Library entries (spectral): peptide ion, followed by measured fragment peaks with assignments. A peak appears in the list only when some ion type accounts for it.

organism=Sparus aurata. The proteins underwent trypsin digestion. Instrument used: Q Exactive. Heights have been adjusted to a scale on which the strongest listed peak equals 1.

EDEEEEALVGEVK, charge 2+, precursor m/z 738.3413
973.515(0.907) y9
715.432(0.757) y7
644.393(0.441) y6
531.313(0.572) y5
432.244(1.000) y4
356.109(0.631) b3-H2O
246.181(0.524) y2
245.076(0.516) b2
130.087(0.342) y1-NH3
129.103(0.473) y1-H2O
102.055(0.837) a1
Probability correct: 0.99

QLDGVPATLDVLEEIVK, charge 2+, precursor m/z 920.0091
1597.860(0.072) y15
1326.750(1.000) y12
1158.665(0.045) y10
944.526(0.068) y8
829.501(0.118) y7
730.435(0.129) y6
597.325(0.112) internal PATLDV
513.267(0.131) b5
498.256(0.200) internal PATLD
495.255(0.166) b5-H2O
488.308(0.059) y4
485.272(0.226) a5
414.198(0.151) b4
397.171(0.225) b4-NH3
396.187(0.173) b4-H2O
385.207(0.061) internal LDGV
340.149(0.175) b3-NH3
339.166(0.066) b3-H2O
286.140(0.045) internal LDG
272.124(0.181) internal DGV
270.144(0.054) internal PAT
252.133(0.060) internal PAT-H2O
243.133(0.041) internal LE
242.150(0.136) b2
225.123(0.276) b2-NH3
224.139(0.069) b2-H2O
214.155(0.334) a2
197.128(0.316) internal VP
169.097(0.052) internal PA
147.113(0.042) y1
141.102(0.042) internal PA-CO
129.102(0.085) y1-H2O
Probability correct: 0.99